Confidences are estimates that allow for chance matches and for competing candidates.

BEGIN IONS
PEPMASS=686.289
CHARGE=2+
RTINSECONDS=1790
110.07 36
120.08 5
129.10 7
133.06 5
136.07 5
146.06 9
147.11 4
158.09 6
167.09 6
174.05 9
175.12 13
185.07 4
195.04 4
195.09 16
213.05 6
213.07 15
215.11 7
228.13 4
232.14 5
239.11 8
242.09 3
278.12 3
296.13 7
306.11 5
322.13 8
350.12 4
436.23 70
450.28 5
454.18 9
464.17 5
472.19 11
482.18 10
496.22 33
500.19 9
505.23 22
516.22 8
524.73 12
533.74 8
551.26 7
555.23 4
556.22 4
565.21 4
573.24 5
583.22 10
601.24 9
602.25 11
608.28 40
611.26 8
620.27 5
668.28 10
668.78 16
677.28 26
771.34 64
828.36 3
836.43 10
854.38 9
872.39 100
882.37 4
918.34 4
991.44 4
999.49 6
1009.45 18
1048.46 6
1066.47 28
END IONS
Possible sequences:
1. DW[Trp->Kynurenin]GHTYGDGFGR 0.90
Modified residues: oxidation to kynurenine on W2
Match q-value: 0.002
Identified fragments: 110.07 immonium H | 120.08 immonium F | 136.07 immonium Y | 158.09 y1-NH3 | 167.09 internal GH-CO | 175.12 y1 | 195.09 internal GH | 215.11 y2-NH3 | 232.14 y2 | 239.11 internal HT | 278.12 internal GHT-H2O | 296.13 internal GHT | 306.11 b2 | 436.23 y4 | 472.19 a4 | 482.18 b4-H2O | 496.22 y9-H2O++ | 500.19 b4 | 505.23 y9++ | 524.73 y10-H2O++ | 533.74 y10++ | 551.26 y5 | 573.24 a5 | 583.22 b5-H2O | 601.24 b5 | 608.28 y6 | 620.27 y11-NH3++ | 677.28 precursor-H2O++ | 771.34 y7 | 854.38 y8-H2O | 872.39 y8 | 918.34 b8-H2O | 991.44 y9-H2O | 1009.45 y9 | 1048.46 y10-H2O | 1066.47 y10

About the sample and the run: Sampled organism(s): Prevotella intermedia ATCC 25611 = DSM 20706. Sample details: strain: ATCC 25611; medium: brain-heart infusion and tryptic soy broth with hemin, vitamin K and cysteine; time: 24 h growth. Digested with trypsin. Which instrument? Orbitrap Fusion Lumos.